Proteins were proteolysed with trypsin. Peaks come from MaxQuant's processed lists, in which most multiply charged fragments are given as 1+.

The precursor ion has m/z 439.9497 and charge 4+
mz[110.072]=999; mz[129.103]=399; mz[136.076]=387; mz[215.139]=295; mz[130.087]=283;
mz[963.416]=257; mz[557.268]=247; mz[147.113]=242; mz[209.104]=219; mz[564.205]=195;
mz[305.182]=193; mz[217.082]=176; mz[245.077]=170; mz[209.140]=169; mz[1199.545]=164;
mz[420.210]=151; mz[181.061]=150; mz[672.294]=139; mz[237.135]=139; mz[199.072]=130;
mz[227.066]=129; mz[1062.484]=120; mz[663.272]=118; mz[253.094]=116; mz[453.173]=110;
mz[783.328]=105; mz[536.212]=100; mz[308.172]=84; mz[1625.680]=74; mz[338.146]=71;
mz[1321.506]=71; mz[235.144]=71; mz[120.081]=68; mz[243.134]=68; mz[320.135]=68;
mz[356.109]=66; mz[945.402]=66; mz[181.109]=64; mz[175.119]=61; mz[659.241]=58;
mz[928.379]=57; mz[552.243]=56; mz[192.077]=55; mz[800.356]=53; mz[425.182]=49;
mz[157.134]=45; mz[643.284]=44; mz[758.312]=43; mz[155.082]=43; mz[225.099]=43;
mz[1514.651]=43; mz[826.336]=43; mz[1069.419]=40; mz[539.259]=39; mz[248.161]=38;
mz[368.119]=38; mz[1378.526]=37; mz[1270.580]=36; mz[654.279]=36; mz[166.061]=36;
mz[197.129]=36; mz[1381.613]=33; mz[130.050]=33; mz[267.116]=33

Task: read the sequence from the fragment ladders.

The precursor m/z of 439.9497 at charge 4+ translates to a neutral mass of 1755.770 Da.

Starting from water plus a proton (19.018), the y series reads from the C-terminus:
y1 147.113: +128.095 = K
y2 248.161: +101.048 = T
y3 305.182: +57.021 = G
y4 420.210: +115.028 = D
y5 557.268: +137.058 = H
y6 672.294: +115.026 = D
y7 800.356: +128.062 = Q
y8 963.416: +163.060 = Y
y9 1062.484: +99.068 = V
y10 1199.545: +137.061 = H
y11 1270.580: +71.035 = A
y13 1514.651: +244.071 = a gap, perhaps D + E, or M(+15.99) + P
Subtract the last y ion from the whole peptide (MH+): 242.13 = a gap, perhaps E + L/I, or K + N

Reading, N- to C-terminus: {242.13}{244.071}AHVYQDHDGTK (unresolved stretches are given as masses).

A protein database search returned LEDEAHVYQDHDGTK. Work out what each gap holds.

242.13 = LE (calculated 242.127)
244.071 = DE (calculated 244.070)
Peptide mass: 1755.770 Da (calculated).

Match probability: 99%
Assigned peaks:
147.113,y1
248.161,y2
305.182,y3
420.210,y4
557.268,y5
672.294,y6
800.356,y7
963.416,y8
1062.484,y9
1199.545,y10
1270.580,y11
1514.651,y13
243.134,b2
129.103,y1-H2O
130.087,y1-NH3
539.259,y5-H2O
654.279,y6-H2O
783.328,y7-NH3
945.402,y8-H2O
1381.613,y12-H2O
1625.680,y14-H2O
215.139,a2
181.109,internal AH-CO
209.104,internal AH
209.140,internal HV-CO
217.082,internal ED-CO
225.099,internal DH-CO
227.066,internal ED-H2O
237.135,internal HV
245.077,internal ED
253.094,internal DH
308.172,internal AHV
320.135,internal EAH-H2O
338.146,internal EAH
368.119,internal DHD
453.173,internal DEAH
110.072,H immonium
136.076,Y immonium